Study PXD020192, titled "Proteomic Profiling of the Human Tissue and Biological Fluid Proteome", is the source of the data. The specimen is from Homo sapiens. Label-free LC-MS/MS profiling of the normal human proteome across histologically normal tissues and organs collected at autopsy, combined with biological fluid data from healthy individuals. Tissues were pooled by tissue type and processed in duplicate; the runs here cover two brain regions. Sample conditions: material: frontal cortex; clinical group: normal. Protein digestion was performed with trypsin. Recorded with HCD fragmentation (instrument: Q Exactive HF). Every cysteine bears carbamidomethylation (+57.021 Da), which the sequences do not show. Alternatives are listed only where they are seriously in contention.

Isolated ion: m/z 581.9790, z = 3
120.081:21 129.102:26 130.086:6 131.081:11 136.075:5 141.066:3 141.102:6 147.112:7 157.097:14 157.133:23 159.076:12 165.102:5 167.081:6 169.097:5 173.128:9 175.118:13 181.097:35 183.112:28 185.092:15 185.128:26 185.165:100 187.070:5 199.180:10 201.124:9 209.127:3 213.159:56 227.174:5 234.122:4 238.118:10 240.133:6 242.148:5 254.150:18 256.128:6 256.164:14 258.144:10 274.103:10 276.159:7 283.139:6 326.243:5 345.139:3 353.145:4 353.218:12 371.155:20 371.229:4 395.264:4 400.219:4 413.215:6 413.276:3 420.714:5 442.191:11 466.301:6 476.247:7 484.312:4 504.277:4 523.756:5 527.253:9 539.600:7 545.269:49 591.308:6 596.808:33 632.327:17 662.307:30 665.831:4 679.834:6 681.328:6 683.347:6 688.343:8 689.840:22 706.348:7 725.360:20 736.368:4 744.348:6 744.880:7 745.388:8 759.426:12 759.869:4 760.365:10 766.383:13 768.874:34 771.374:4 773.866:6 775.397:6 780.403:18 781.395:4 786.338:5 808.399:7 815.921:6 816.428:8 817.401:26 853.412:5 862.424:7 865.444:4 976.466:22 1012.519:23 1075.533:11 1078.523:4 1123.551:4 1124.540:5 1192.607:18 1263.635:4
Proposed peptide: LAALGDKVNSLGETAER
Chance of being right: 99%
PTMs: none; Molecular formula: C73H126N22O27; Precursor error: -0.6 ppm; Share of listed intensity explained: 19%; Cleavages seen: 11 of 16; Residues whose order the peaks leave open: G5-K7, G12-E13, T14-E16
What each peak is:
| m/z | ion |
|---|---|
| 662.307 | y6 |
| 185.128 | b2 |
| 157.133 | a2 |
| 976.466 | y9 |
| 780.403 | y15^2+ |
| 256.164 | b3 |
| 175.118 | y1 |
| 1075.533 | y10 |
| 816.428 | y16^2+ isotope |
| 745.388 | y14^2+ isotope |
| 688.343 | y13^2+ |
| 744.880 | y14^2+ |
| 476.247 | y4 |
| 862.424 | y8 |
| 775.397 | y7 |
| 679.834 | y13-NH3^2+ |
| 815.921 | y16^2+ |
| 736.368 | y14-NH3^2+ |